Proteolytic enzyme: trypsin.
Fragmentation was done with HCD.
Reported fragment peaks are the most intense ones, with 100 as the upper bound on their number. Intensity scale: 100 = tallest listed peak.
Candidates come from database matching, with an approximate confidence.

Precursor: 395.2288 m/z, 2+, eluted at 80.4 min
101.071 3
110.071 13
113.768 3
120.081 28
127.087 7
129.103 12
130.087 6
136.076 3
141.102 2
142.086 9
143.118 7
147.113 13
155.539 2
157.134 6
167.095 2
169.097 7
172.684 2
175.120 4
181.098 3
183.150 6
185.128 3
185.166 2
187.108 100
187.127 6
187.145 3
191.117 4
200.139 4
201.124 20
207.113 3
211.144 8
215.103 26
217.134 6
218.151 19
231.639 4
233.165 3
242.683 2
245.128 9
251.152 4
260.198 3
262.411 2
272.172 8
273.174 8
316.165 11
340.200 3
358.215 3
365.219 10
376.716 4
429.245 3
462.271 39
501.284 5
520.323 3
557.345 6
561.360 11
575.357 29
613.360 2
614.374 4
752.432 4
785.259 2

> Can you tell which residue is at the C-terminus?
That is lysine (K).

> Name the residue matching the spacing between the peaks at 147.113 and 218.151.
The residue matching the gap of 71.038 is alanine (A), residue mass 71.037.

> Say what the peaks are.
147.11 -> y1; 218.15 -> y2; 365.22 -> y3; 462.27 -> y4; 231.64 -> y4++; 575.36 -> y5; 215.10 -> b2; 129.10 -> y1-H2O; 130.09 -> y1-NH3; 200.14 -> y2-H2O; 201.12 -> y2-NH3; 187.11 -> a2; 183.15 -> int(LP-CO); 211.14 -> int(LP); 217.13 -> int(PF-CO); 245.13 -> int(PF); 316.17 -> int(PFA); 358.22 -> int(LPF); 120.08 -> F immonium

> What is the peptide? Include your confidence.
DVLPFAK
Match probability: 0.98

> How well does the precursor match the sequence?
We calculate m/z 395.2289, so the error is -0.2 ppm.

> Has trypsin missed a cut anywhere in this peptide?
Missed cleavages: none.

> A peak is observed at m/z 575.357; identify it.
The annotation at m/z 575.357 is y5, which stands for the last 5 residues (LPFAK), charge 1+.

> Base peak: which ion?
That peak, m/z 187.108, is a2: the first 2 residues (DV), charge 1+, minus CO.